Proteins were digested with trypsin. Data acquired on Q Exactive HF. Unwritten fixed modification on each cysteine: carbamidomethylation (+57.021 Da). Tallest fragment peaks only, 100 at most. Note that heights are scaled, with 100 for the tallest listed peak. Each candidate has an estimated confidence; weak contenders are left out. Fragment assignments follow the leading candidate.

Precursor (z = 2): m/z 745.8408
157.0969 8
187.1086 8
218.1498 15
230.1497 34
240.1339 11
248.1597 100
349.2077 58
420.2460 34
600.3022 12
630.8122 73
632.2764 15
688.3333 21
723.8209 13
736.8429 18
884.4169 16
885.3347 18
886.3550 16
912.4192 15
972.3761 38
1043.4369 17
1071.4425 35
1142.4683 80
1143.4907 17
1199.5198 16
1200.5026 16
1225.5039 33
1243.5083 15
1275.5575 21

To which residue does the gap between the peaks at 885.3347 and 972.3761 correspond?
The spacing of 87.0414 matches serine (S), whose residue mass is 87.0320.

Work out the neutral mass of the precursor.
Take the m/z, subtract 1.00728, multiply what remains by 2, and you get 1489.667 Da.

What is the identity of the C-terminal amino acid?
Lysine, i.e. K.

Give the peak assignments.
187.1086: int(SV), 230.1497: y2-H2O, 248.1597: y2, 349.2077: y3, 420.2460: y4, 630.8122: y11++, 688.3333: y12++, 736.8429: p-H2O++, 885.3347: b7, 972.3761: b8, 1043.4369: a9, 1071.4425: b9, 1142.4683: b10, 1225.5039: b11-H2O, 1243.5083: b11

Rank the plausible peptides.
DDGYRYDSVATTK
Conf.: high
Competing matches: none in contention